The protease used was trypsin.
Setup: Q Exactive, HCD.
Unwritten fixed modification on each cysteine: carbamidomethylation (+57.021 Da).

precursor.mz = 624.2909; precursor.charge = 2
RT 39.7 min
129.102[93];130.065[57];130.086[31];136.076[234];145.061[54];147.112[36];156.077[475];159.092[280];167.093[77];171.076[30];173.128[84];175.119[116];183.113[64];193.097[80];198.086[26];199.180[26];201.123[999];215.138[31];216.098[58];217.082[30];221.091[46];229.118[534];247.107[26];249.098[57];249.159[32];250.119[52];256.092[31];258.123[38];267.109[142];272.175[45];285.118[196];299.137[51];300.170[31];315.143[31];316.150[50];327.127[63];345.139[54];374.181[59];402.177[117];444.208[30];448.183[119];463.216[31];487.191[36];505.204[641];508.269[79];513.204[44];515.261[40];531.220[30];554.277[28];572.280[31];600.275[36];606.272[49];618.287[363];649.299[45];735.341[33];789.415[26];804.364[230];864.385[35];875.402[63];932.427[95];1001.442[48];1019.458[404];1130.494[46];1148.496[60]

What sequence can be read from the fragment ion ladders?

Given a precursor m/z of 624.2909 and a charge of 2+, the neutral mass equals 1246.567 Da.

y fragments, read from the C-terminus, starting with one water and one proton (19.018):
y1 156.077: +137.059 = H
y2 285.118: +129.041 = E
y3 448.183: +163.065 = Y
y4 505.204: +57.021 = G
y5 618.287: +113.083 = L/I
y6 804.364: +186.077 = W
y7 875.402: +71.038 = A
y8 932.427: +57.025 = G
y9 1019.458: +87.031 = S
y10 1148.496: +129.038 = E
Final y -> MH+: 99.08 = V

Series: b; read from: N-terminus; start: a proton (1.007):
b2 229.118: +228.111 = possibly D + L/I, or E + V, or M + P (order not shown)
b3 316.150: +87.032 = S
b 444.208: +128.058 = possibly Q, or A + G (order not shown)

The peptide VESGAWIGYEH is the match, with a theoretical mass of 1246.562 Da. Caveat: nothing in these steps tells L from I.

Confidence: 0.99
Fragment annotation:
mz,ion
156.077,y1 +H
285.118,y2 +E
448.183,y3 +Y
505.204,y4 +G
618.287,y5 +I
804.364,y6 +W
875.402,y7 +A
932.427,y8 +G
1019.458,y9 +S
1148.496,y10 +E
229.118,b2 +VE
316.150,b3 +S
444.208,b5 +GA
267.109,y2-H2O
487.191,y4-H2O
600.275,y5-H2O
1001.442,y9-H2O
1130.494,y10-H2O
201.123,a2
145.061,internal SG
193.097,internal GY-CO
198.086,internal SGA-H2O
216.098,internal SGA
217.082,internal ES
221.091,internal GY
258.123,internal AW
272.175,internal WI-CO
300.170,internal WI
315.143,internal GAW
345.139,internal ESGA
402.177,internal SGAW
463.216,internal IGYE
136.076,imm Y
159.092,imm W